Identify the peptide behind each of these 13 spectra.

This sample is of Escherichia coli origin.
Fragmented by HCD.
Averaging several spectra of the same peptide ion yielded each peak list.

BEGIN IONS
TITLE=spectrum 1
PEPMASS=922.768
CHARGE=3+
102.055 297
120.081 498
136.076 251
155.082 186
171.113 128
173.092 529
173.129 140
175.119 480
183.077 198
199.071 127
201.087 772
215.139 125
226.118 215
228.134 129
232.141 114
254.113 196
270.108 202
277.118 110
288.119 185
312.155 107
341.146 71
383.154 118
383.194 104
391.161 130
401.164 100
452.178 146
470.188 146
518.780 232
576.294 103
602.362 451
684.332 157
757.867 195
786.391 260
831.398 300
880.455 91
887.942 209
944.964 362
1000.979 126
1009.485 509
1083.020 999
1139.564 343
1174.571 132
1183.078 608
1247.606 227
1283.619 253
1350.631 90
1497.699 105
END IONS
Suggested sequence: EAAESLFEN[+0.9840]LFFSEDRYDLSAVGR
Confidence in the match: secure
Intensity explained: 60% | Cleavages seen: 12 of 23 | Order taken from the database: E1-A2, A3-E4, S5-N9, S13-E14, Y17-D18, L19-V22
Identified fragments: a1 102.055, imm F 120.081, imm Y 136.076, int(AV) 171.113, a2 173.092, y1 175.119, b2-H2O 183.077, b2 201.087, int(AVG) 228.134, y2 232.141, b3-H2O 254.113, int(AES-H2O) 270.108, int(FE) 277.118, int(AES) 288.119, b4-H2O 383.154, b4 401.164, b5-H2O 470.188, y9^2+ 518.780, y10^2+ 576.294, y6 602.362, y12^2+ 684.332, y13^2+ 757.867, y14^2+ 831.398, y8 880.455, y15^2+ 887.942, y17-H2O^2+ 1000.979, y20-H2O^2+ 1174.571, y22^2+ 1283.619, y12-NH3 1350.631, y13-NH3 1497.699

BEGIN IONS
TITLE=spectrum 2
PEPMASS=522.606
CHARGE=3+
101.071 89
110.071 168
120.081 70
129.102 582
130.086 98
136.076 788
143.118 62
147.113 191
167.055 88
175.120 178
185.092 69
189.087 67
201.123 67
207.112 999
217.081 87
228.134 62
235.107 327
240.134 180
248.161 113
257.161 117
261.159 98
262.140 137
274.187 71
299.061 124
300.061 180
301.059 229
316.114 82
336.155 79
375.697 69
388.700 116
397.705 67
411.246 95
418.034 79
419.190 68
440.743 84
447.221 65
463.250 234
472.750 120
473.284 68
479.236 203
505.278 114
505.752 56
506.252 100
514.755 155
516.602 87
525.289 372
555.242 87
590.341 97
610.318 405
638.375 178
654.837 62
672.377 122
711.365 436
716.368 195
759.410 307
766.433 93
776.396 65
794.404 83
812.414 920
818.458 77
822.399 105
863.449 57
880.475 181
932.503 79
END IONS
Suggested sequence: EKEDAINQINHVR
Confidence in the match: secure
Intensity explained: 20% | Cleavages seen: 8 of 12 | Order taken from the database: E1-K2, E3-I6
Identified fragments: imm Q 101.071, imm H 110.071, y1 175.120, b3-H2O^2+ 185.092, b2-H2O 240.134, y2-NH3 257.161, y2 274.187, y3 411.246, y7^2+ 440.743, p-H2O^3+ 516.602, y4 525.289, b5-H2O 555.242, y5 638.375, y11^2+ 654.837, y6 766.433, y7-NH3 863.449, y7 880.475

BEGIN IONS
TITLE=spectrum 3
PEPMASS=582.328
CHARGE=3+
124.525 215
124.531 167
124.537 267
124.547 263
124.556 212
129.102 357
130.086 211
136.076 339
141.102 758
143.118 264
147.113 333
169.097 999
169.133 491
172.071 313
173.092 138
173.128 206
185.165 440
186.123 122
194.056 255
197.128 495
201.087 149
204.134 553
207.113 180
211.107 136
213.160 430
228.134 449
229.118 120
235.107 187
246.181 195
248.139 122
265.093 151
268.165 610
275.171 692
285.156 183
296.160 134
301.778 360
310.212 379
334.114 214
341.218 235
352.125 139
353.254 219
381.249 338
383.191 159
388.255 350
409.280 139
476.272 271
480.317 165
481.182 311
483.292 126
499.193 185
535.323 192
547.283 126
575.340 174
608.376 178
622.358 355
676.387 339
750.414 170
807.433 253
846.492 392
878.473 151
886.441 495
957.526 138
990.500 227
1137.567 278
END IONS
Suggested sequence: EALSSIGIQGLTVTEVK
Confidence in the match: probable
Intensity explained: 16% | Cleavages seen: 7 of 16 | Order taken from the database: E1-A2, L3-Q9, G10-L11, T14-E15
Identified fragments: y1-H2O 129.102, y1-NH3 130.086, y1 147.113, a2 173.092, b2 201.087, y2 246.181, b3-H2O 296.160, b4-H2O 383.191, y4 476.272, y5 575.340, y6 676.387, y8 846.492, y9-NH3 957.526

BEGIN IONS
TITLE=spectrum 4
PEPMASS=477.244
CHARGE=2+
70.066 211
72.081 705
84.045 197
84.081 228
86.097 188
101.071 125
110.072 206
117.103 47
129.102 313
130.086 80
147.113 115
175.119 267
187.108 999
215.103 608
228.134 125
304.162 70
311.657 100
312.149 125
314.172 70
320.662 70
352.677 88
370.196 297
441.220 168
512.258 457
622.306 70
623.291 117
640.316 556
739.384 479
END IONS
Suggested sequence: DVVQAHER
Confidence in the match: secure
Intensity explained: 82% | Cleavages seen: 6 of 7 | Order taken from the database: D1-V2
Identified fragments: imm V 72.081, imm E-H2O 84.045, imm Q 101.071, imm H 110.072, y1 175.119, a2 187.108, b2 215.103, int(VQ) 228.134, y2 304.162, y5-H2O^2+ 311.657, y5-NH3^2+ 312.149, b3 314.172, y5^2+ 320.662, y6^2+ 370.196, y3 441.220, y4 512.258, y5-H2O 622.306, y5-NH3 623.291, y5 640.316, y6 739.384

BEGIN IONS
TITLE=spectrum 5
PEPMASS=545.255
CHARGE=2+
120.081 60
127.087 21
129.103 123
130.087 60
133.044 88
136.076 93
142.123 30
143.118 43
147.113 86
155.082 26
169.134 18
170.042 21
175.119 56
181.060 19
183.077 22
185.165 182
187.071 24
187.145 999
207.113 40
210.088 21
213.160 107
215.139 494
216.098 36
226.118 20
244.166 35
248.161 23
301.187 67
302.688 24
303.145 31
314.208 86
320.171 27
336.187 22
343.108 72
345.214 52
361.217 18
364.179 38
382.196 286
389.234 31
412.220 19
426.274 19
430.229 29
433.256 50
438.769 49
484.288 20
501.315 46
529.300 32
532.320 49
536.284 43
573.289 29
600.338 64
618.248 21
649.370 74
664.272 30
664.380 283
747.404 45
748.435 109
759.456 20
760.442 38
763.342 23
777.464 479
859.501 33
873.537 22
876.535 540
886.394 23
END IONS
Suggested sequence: E[-18.0106]AC[+57.0215]FAVEGPK
Confidence in the match: probable
Intensity explained: 15% | Cleavages seen: 8 of 9 | Order taken from the database: E1-A2
Identified fragments: imm F 120.081, y1-H2O 129.103, y1-NH3 130.087, imm C(cam) 133.044, y1 147.113, a2 155.082, b2 183.077, y2 244.166, y3 301.187, b3 343.108, y4-H2O 412.220, y4 430.229, y5 529.300, y6 600.338, y7 747.404

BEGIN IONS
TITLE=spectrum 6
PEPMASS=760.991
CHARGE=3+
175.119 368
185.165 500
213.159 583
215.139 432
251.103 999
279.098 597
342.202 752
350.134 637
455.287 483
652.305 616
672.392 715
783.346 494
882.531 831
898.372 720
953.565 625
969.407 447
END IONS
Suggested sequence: DYAATQTIEMGMADMSENFR
Confidence in the match: probable
Intensity explained: 54% | Cleavages seen: 7 of 19 | Order taken from the database: D1-Y2, A4-M12, S16-F19
Identified fragments: y1 175.119, int(TI) 215.139, a2 251.103, b2 279.098, b3 350.134, y5 652.305, y6 783.346, y7 898.372, y8 969.407

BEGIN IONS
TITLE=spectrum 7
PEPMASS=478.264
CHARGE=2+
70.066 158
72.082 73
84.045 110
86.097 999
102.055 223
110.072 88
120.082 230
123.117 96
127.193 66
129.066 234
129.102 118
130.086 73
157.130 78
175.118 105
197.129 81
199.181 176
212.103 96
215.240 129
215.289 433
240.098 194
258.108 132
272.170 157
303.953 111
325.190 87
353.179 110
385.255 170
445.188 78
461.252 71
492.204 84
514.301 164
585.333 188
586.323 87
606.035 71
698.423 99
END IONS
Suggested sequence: EQLAELPR
Confidence in the match: secure
Intensity explained: 52% | Cleavages seen: 6 of 7 | Order taken from the database: E1-Q2
Identified fragments: imm P 70.066, imm E-H2O 84.045, imm L/I 86.097, a1 102.055, y1 175.118, b2-H2O 240.098, b2 258.108, y2 272.170, b3-H2O 353.179, y3 385.255, y4 514.301, y5 585.333, y6 698.423

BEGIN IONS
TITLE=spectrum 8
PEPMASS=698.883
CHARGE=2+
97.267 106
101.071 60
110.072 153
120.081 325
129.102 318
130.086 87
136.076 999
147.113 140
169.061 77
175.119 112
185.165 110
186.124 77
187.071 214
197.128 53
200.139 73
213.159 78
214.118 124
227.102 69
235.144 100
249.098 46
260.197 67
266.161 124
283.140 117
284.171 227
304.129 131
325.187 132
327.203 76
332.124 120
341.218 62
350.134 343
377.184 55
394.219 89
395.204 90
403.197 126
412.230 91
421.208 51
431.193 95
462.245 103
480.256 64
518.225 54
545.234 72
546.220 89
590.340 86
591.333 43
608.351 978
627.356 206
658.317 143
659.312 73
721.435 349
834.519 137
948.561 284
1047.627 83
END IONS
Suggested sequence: EGYVNLLPVQHK
Confidence in the match: secure
Intensity explained: 76% | Cleavages seen: 9 of 11 | Order taken from the database: E1-G2, P8-V9
Identified fragments: imm Q 101.071, imm H 110.072, y1-H2O 129.102, y1-NH3 130.086, imm Y 136.076, y1 147.113, b2-H2O 169.061, int(VN-CO) 186.124, b2 187.071, int(PV) 197.128, int(VN) 214.118, y2-H2O 266.161, y2 284.171, int(PVQ) 325.187, int(VNL) 327.203, b3-H2O 332.124, int(NLL) 341.218, b3 350.134, int(YVN) 377.184, y3-H2O 394.219, y3-NH3 395.204, y3 412.230, b4-H2O 431.193, int(PVQH) 462.245, b5-H2O 545.234, b5-NH3 546.220, y5 608.351, b6-H2O 658.317, b6-H2O iso1 659.312, y6 721.435, y7 834.519, y8 948.561, y9 1047.627

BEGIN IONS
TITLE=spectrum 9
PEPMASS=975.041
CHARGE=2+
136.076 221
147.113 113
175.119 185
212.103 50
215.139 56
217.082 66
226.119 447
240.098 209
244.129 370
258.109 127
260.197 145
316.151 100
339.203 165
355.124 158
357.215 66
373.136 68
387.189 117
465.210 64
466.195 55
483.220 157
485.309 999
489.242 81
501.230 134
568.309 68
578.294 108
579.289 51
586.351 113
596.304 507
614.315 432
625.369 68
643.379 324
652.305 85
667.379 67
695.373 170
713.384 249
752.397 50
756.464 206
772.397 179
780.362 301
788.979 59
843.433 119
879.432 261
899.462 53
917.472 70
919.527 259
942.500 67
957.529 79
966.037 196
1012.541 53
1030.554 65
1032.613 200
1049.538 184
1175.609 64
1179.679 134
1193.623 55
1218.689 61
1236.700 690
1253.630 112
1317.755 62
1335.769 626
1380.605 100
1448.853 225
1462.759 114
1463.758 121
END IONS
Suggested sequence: EQDKIVGFLYLGTPQLK
Confidence in the match: secure
Intensity explained: 75% | Cleavages seen: 14 of 16 | Order taken from the database: E1-Q2, P14-Q15
Identified fragments: imm Y 136.076, y1 147.113, int(PQ) 226.119, b2-H2O 240.098, int(DK) 244.129, b2 258.109, y2 260.197, int(PQL) 339.203, b3-H2O 355.124, int(DKI) 357.215, b3 373.136, b4-H2O 483.220, y4 485.309, b4 501.230, y5 586.351, b5-H2O 596.304, b5 614.315, y6-H2O 625.369, y6 643.379, b6-H2O 695.373, b6 713.384, b7-H2O 752.397, y7 756.464, y14^2+ 788.979, b8-H2O 899.462, b8 917.472, y8 919.527, p-H2O^2+ 966.037, b9-H2O 1012.541, b9 1030.554, y9 1032.613, b10-H2O 1175.609, y10 1179.679, b10 1193.623, y11-H2O 1218.689, y11 1236.700, y12-H2O 1317.755, y12 1335.769, y13 1448.853

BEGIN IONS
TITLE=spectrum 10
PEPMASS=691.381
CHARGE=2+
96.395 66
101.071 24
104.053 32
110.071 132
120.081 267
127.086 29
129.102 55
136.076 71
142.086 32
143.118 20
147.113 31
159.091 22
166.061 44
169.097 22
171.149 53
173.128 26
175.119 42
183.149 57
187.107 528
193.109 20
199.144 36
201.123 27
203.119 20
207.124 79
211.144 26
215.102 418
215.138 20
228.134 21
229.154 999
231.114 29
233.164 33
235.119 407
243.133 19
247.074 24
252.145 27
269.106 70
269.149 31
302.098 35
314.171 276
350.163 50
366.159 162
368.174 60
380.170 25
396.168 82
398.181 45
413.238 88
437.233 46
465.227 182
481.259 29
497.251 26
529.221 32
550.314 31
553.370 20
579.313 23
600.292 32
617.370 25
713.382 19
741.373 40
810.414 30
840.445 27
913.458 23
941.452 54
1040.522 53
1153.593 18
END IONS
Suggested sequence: DVVVYPHMVIPL
Confidence in the match: secure
Intensity explained: 73% | Cleavages seen: 7 of 11 | Order taken from the database: D1-V2, Y5-H7, P11-L12
Identified fragments: imm M 104.053, imm H 110.071, imm Y 136.076, int(VV-CO) 171.149, a2 187.107, int(VV) 199.144, int(MV-CO) 203.119, int(PH-CO) 207.124, y2-H2O 211.144, b2 215.102, y2 229.154, int(MV) 231.114, int(PH) 235.119, int(HM) 269.106, b3 314.171, int(PHM) 366.159, int(HMV) 368.174, int(YPH) 398.181, b4 413.238, int(PHMV) 465.227, int(HMVI) 481.259, int(VYPH) 497.251, int(YPHM) 529.221, b7 810.414, a8 913.458, b8 941.452, b9 1040.522

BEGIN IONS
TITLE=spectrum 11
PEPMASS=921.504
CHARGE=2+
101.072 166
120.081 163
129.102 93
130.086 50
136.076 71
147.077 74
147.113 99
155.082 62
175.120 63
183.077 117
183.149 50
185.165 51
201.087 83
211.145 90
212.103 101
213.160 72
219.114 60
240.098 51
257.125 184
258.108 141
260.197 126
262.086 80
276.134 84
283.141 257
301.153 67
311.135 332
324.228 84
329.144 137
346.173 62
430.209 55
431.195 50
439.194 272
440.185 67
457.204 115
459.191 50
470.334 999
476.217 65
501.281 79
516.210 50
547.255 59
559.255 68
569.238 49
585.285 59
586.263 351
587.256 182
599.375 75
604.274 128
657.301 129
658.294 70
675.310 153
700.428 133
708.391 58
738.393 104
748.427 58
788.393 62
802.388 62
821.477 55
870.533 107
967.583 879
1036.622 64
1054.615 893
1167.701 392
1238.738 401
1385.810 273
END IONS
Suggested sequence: EAGAQFAISPGLTEPLLK
Confidence in the match: secure
Intensity explained: 79% | Cleavages seen: 14 of 17 | Order taken from the database: E1-A2, G11-L12, P15-L16
Identified fragments: imm Q 101.072, imm F 120.081, y1-H2O 129.102, y1-NH3 130.086, y1 147.113, int(PG) 155.082, b2-H2O 183.077, int(PL-CO) 183.149, b2 201.087, int(PL) 211.145, int(FA) 219.114, b3-H2O 240.098, int(GAQ) 257.125, b3 258.108, y2 260.197, int(QF) 276.134, a4 301.153, b4-H2O 311.135, int(PLL) 324.228, b4 329.144, b5-H2O 439.194, b5 457.204, y4 470.334, b6-H2O 586.263, y5 599.375, b6 604.274, b7-H2O 657.301, b7-H2O iso1 658.294, b7 675.310, y6 700.428, y14-H2O^2+ 748.427, b8 788.393, y8 870.533, y9 967.583, y10 1054.615, y11 1167.701, y12 1238.738, y13 1385.810

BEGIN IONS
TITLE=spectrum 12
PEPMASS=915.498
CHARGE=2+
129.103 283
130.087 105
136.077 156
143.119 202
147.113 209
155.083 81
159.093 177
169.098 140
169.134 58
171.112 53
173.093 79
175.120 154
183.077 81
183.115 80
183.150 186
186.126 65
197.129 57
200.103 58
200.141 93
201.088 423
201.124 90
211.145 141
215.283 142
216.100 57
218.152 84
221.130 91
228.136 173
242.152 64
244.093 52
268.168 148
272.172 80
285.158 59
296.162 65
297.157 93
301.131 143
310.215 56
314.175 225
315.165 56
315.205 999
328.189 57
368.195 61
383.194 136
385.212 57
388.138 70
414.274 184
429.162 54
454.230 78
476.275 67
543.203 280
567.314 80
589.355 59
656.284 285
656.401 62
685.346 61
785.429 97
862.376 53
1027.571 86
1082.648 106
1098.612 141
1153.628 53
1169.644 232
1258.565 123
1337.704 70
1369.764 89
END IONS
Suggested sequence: EALFSLAAIEEELVPAK
Confidence in the match: secure
Intensity explained: 47% | Cleavages seen: 11 of 16 | Order taken from the database: E1-A2, S5-L6, I9-E11, E12-L13
Identified fragments: y1-H2O 129.103, y1-NH3 130.087, y1 147.113, a2 173.093, b2-H2O 183.077, y2-H2O 200.141, b2 201.088, y2-NH3 201.124, y2 218.152, int(VPA) 268.168, b3-H2O 296.162, int(LVP) 310.215, b3 314.175, y3 315.205, int(AAIE) 385.212, int(EEE) 388.138, y4 414.274, y6 656.401, y9 1027.571, y10 1098.612, y11 1169.644, y13 1369.764

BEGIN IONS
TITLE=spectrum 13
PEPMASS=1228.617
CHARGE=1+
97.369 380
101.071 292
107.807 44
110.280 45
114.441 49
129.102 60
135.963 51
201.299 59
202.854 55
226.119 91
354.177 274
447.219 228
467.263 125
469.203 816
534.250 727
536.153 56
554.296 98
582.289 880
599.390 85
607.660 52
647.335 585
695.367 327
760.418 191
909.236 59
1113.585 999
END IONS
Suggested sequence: DPQQIISGNEK
Confidence in the match: secure
Intensity explained: 86% | Cleavages seen: 5 of 10 | Order taken from the database: P2-Q4, G8-K11
Identified fragments: imm Q 101.071, y1-H2O 129.102, int(PQ) 226.119, int(PQQ) 354.177, y4 447.219, int(PQQI) 467.263, b4 469.203, y5 534.250, a5 554.296, b5 582.289, y6 647.335, b6 695.367, y7 760.418, y10 1113.585